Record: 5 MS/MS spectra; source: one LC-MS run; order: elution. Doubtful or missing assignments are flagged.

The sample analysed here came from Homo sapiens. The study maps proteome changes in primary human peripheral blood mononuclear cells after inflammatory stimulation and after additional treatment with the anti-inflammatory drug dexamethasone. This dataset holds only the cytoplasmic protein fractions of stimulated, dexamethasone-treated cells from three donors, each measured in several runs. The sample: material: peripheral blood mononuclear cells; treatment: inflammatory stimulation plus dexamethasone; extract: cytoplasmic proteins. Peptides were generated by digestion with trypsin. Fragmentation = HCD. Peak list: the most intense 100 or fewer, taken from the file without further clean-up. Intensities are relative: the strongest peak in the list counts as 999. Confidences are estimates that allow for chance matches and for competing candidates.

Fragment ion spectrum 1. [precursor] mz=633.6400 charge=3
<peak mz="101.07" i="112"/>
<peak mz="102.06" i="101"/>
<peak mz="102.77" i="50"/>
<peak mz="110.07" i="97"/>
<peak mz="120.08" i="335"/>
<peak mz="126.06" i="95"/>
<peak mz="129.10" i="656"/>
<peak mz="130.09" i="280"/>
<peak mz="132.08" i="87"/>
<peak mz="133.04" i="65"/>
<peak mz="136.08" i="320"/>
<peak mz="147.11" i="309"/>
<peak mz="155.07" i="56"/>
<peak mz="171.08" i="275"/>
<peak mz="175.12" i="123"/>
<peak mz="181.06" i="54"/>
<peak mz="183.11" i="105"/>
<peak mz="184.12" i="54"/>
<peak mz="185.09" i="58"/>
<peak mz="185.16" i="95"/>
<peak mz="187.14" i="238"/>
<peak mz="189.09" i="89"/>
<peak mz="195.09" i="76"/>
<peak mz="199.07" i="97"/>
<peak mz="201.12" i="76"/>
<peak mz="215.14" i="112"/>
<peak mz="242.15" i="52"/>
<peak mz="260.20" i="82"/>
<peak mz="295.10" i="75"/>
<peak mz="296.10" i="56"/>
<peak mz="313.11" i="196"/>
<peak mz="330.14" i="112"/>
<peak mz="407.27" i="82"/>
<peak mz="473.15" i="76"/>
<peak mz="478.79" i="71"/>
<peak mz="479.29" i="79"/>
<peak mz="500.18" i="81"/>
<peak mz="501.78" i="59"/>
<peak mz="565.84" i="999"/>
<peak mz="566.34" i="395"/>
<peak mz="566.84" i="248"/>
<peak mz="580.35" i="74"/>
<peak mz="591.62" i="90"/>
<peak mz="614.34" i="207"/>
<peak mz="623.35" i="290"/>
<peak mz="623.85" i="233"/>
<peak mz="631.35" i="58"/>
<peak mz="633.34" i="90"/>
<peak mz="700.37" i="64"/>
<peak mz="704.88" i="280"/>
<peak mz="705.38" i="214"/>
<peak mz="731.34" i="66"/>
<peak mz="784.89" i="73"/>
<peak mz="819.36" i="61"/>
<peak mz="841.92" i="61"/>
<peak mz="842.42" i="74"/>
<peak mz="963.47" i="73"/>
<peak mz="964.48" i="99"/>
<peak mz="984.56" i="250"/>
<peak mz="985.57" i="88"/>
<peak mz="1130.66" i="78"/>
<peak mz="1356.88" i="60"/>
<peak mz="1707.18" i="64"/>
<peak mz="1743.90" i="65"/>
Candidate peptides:
1. ESNC(+57.02)YDPERVKNFLK (99%)
Theoretical neutral mass: 1897.8992 Da
Residues the ladder does not order: E1-S2, P7-N12
Annotation: 147.11 is y1, 260.20 is y2, 407.27 is y3, 1130.66 is y9, 565.84 is y9^2, 623.35 is y10^2, 704.88 is y11^2, 784.89 is y12^2, 841.92 is y13^2, 129.10 is y1-H2O, 130.09 is y1-NH3, 614.34 is y10-H2O^2, 199.07 is b2-H2O, 313.11 is b3-H2O, 473.15 is b4-H2O, 102.06 is a1, 189.09 is a2, 120.08 is Imm-F, 133.04 is Imm-C(cam), 136.08 is Imm-Y, 566.34 is y9^2 13C, 566.84 is y9^2 13C2, 623.85 is y10^2 13C, 842.42 is y13^2 13C

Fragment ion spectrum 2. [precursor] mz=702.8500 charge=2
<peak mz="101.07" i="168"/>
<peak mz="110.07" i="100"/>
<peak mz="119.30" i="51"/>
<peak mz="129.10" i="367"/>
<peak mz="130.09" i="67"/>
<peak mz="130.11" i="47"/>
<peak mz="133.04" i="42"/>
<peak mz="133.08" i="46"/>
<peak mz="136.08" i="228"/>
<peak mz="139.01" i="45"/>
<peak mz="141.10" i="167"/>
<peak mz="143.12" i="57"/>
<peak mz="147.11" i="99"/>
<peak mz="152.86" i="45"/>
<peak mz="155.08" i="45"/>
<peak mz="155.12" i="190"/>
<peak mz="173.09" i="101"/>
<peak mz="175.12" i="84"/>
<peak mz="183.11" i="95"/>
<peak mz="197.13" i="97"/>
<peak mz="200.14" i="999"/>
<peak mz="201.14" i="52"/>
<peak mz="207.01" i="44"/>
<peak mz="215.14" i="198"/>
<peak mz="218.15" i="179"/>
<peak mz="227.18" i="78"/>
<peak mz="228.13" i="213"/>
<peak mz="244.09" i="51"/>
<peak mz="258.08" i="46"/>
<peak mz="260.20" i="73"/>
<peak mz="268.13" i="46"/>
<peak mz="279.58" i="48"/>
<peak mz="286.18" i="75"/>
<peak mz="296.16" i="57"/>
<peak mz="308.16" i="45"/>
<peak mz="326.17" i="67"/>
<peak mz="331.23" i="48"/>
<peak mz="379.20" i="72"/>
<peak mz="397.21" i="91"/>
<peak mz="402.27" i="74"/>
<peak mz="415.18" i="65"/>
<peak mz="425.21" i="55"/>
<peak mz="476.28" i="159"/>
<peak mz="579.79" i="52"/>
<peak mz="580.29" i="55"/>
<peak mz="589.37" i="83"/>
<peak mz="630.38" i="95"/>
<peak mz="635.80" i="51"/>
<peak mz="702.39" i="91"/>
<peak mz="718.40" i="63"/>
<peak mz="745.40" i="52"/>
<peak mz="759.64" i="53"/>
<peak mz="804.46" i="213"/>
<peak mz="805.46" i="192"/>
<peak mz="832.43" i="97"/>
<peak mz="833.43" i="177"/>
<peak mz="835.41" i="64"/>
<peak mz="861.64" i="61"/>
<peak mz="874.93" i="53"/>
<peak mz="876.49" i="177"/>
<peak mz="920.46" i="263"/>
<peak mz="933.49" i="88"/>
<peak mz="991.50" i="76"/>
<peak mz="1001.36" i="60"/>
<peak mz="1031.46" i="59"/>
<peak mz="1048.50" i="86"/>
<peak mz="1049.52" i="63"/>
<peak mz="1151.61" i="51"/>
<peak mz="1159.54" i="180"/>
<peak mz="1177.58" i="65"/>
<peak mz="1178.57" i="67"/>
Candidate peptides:
1. NIQDTSDLDAIAK at M+1 (60%)
2. NIQ(+0.98)DTSDLDAIAK (25%)
3. anything else (15%)
Deamidation and a 13C precursor both add about 1 Da.
Annotation, assuming the first: 147.11 is y1, 218.15 is y2, 331.23 is y3, 402.27 is y4, 630.38 is y6, 745.40 is y7, 832.43 is y8, 933.49 is y9, 1048.50 is y10, 228.13 is b2, 129.10 is y1-H2O, 130.09 is y1-NH3, 1159.54 is y11-NH3, 579.79 is y11-H2O^2, 580.29 is y11-NH3^2, 200.14 is a2, 415.18 is int DLDA, 101.07 is Imm-Q, 130.11 is y1-H2O 13C, 201.14 is a2 13C, 833.43 is y8 13C

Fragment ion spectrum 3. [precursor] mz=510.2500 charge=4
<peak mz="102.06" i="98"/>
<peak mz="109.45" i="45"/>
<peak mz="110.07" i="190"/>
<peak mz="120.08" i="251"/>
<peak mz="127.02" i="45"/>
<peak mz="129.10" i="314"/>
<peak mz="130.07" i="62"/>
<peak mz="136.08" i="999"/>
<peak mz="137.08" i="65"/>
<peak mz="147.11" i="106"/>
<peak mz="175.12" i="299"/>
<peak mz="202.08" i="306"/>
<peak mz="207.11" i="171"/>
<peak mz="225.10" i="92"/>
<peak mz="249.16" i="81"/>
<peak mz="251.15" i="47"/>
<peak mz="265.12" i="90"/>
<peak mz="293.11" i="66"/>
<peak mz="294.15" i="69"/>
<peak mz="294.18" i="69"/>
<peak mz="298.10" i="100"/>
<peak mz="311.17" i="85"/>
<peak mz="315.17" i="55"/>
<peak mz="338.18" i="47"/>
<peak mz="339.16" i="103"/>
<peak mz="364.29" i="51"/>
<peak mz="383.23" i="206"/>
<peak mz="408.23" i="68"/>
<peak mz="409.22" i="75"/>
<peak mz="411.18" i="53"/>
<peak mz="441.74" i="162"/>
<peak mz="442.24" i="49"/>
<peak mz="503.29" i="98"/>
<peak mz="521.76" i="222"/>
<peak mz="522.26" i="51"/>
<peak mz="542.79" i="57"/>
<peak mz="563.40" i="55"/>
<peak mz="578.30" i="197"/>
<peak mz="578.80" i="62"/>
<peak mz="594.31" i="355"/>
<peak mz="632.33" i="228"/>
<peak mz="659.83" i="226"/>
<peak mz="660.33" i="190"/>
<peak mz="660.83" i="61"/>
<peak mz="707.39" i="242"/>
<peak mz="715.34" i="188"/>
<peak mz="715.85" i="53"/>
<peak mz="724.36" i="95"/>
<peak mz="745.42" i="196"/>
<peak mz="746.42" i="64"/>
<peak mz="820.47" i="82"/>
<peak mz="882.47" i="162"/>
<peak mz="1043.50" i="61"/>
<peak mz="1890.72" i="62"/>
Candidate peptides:
1. QNIAYEYLC(+57.02)HLEEAKR at M+1 (90%)
Theoretical neutral mass: 2035.9786 Da
Residues the ladder does not order: Q1-Y5, E13-K15
Annotation: 175.12 is y1, 503.29 is y4, 632.33 is y5, 745.42 is y6, 882.47 is y7, 441.74 is y7^2, 521.76 is y8^2, 578.30 is y9^2, 659.83 is y10^2, 724.36 is y11^2, 715.34 is y11-H2O^2, 225.10 is b2-H2O, 338.18 is b3-H2O, 339.16 is b3-NH3, 409.22 is b4-H2O, 251.15 is int HL, 265.12 is int YE-CO, 293.11 is int YE, 298.10 is int C(+57.02)H, 411.18 is int LC(+57.02)H, 102.06 is Imm-E, 110.07 is Imm-H, 136.08 is Imm-Y, 137.08 is Imm-Y 13C, 442.24 is y7^2 13C, 578.80 is y9^2 13C, 660.33 is y10^2 13C, 660.83 is y10^2 13C2, 746.42 is y6 13C

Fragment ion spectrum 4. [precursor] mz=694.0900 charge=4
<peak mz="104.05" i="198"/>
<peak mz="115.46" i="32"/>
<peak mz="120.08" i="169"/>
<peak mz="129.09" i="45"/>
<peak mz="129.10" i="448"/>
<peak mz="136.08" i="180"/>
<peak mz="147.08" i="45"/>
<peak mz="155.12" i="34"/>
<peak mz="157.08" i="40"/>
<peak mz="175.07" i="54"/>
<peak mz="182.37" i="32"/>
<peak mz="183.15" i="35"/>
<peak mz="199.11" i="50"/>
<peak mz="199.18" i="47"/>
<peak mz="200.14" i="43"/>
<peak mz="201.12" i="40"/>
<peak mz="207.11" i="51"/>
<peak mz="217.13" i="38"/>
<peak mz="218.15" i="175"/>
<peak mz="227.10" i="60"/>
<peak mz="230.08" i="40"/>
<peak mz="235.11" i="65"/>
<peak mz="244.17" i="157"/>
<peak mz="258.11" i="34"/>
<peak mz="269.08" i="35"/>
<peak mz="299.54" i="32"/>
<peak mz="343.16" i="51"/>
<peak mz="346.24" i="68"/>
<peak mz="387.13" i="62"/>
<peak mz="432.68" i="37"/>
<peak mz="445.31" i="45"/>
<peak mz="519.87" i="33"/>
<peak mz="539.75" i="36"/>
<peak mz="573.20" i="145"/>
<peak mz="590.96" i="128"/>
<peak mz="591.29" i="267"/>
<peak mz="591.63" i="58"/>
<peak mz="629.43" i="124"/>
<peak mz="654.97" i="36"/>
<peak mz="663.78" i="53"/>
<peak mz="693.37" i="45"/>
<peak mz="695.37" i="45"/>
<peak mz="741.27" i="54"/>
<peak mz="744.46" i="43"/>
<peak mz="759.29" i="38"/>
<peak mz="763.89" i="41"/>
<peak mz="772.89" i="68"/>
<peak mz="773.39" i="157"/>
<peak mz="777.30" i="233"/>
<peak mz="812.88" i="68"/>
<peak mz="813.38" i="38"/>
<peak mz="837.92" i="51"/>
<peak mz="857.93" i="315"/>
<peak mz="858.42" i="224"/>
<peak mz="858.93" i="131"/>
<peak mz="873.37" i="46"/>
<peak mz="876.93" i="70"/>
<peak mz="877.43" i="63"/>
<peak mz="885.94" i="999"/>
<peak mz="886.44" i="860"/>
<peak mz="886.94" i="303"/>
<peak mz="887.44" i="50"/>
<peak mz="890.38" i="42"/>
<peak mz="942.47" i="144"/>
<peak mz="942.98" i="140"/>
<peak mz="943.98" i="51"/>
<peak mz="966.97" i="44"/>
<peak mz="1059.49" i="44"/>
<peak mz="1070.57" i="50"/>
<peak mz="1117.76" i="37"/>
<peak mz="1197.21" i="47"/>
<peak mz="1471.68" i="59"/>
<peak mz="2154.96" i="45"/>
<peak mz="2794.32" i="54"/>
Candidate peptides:
1. SSTSNANDIIPEC(+57.02)ADKYYDALVKAK (90%)
Theoretical neutral mass: 2772.3276 Da
Residues the ladder does not order: T3-D8, P11-E12, C13-K16, A20-L21, A24-K25
Annotation: 218.15 is y2, 346.24 is y3, 445.31 is y4, 629.43 is y6, 744.46 is y7, 1070.57 is y9, 772.89 is y13^2, 885.94 is y15^2, 590.96 is y15^3, 942.47 is y16^2, 175.07 is b2, 777.30 is b8, 890.38 is b9, 129.10 is y1-H2O, 200.14 is y2-H2O, 201.12 is y2-NH3, 763.89 is y13-H2O^2, 876.93 is y15-H2O^2, 258.11 is b3-H2O, 759.29 is b8-H2O, 873.37 is b9-NH3, 147.08 is a2, 199.11 is int PE-CO, 227.10 is int PE, 230.08 is int ND, 343.16 is int NDI, 387.13 is int PEC(+57.02), 573.20 is int PEC(+57.02)AD, 136.08 is Imm-Y, 591.29 is y15^3 13C, 591.63 is y15^3 13C2, 877.43 is y15-H2O^2 13C, 886.44 is y15^2 13C, 886.94 is y15^2 13C2, 887.44 is y15^2 13C3

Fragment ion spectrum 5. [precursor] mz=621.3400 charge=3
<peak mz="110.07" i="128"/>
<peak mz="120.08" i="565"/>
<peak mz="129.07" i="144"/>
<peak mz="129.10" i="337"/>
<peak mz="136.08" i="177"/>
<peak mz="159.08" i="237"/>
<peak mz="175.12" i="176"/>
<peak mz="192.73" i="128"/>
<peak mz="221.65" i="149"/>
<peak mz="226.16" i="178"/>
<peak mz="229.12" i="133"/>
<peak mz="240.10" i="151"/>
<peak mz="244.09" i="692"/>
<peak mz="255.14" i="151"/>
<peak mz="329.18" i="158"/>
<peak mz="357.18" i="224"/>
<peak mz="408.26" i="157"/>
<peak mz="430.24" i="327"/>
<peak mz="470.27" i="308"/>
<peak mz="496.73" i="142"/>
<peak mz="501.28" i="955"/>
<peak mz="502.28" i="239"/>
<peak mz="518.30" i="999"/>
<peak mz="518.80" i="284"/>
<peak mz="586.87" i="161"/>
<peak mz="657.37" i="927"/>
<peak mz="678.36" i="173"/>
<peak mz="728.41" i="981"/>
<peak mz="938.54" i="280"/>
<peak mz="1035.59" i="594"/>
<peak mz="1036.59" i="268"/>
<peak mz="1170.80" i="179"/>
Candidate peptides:
1. DAGLLVEQ(+0.98)PPLAGVAASPR (85%)
2. DAGLLVEQPPLAGVAASPR at M+1 (15%)
Deamidation and a 13C precursor both add about 1 Da.
Theoretical neutral mass: 1860.9945 Da
Residues the ladder does not order: D1-G3, V6-Q8, P10-L11, G13-V14, A16-P18
Annotation, assuming the first: 175.12 is y1, 430.24 is y4, 501.28 is y5, 657.37 is y7, 728.41 is y8, 938.54 is y10, 1035.59 is y11, 518.30 is y11^2, 244.09 is b3, 357.18 is b4, 470.27 is b5, 255.14 is y2-NH3, 159.08 is a2, 329.18 is a4, 129.07 is int AG, 229.12 is int VE, 502.28 is y5 13C, 518.80 is y11^2 13C, 1036.59 is y11 13C